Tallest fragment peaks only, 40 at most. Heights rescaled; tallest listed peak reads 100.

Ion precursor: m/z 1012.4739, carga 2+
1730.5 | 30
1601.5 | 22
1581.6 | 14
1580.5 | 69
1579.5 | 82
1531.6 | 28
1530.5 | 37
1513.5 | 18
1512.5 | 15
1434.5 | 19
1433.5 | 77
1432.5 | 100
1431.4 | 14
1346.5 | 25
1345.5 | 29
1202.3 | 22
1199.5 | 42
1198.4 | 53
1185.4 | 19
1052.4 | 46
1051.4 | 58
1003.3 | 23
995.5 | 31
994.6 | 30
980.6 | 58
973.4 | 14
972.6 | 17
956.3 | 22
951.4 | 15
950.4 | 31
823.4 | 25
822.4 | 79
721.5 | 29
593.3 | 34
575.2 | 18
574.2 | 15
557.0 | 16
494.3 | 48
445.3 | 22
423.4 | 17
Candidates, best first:
- SGSNVFSM[Oxidation]FTQTQVAEFK (99%)
Modified residues: oxidation on M8
Intensity explained: 84%
Backbone bonds with an ion: 12 of 17
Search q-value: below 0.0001
Protein's organism: Bemisia tabaci
Neutral mass: 2022.933 Da
Ions assigned:
* 445.3 = b5+
* 494.3 = y4+
* 574.2 = b6-H2O+
* 575.2 = b6-NH3+ or y5-H2O+
* 593.3 = y5+
* 721.5 = y6+
* 822.4 = y7+
* 823.4 = y7+ M+1
* 950.4 = y8+
* 951.4 = y8+ M+1
* 956.3 = b9-NH3+
* 1003.3 = prec-H2O++
* 1051.4 = y9+
* 1052.4 = y9+ M+1
* 1185.4 = b11-NH3+
* 1198.4 = y10+
* 1199.5 = y10+ M+1
* 1202.3 = b11+
* 1345.5 = y11+
* 1346.5 = y11+ M+1
* 1431.4 = b13+
* 1432.5 = y12+
* 1433.5 = y12+ M+1
* 1512.5 = b14-H2O+
* 1513.5 = b14-NH3+
* 1530.5 = b14+
* 1531.6 = b14+ M+1
* 1579.5 = y13+
* 1580.5 = y13+ M+1
* 1601.5 = b15+
* 1730.5 = b16+

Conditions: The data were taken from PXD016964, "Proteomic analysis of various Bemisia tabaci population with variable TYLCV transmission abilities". Species sampled: Bemisia tabaci. Sample details: material: whole adult insects; medium: cotton seedlings. Proteolysis was carried out with trypsin. The mass spectrometer used for acquisition was LTQ Orbitrap Velos. Expect fragment mass errors of up to 0.5 m/z.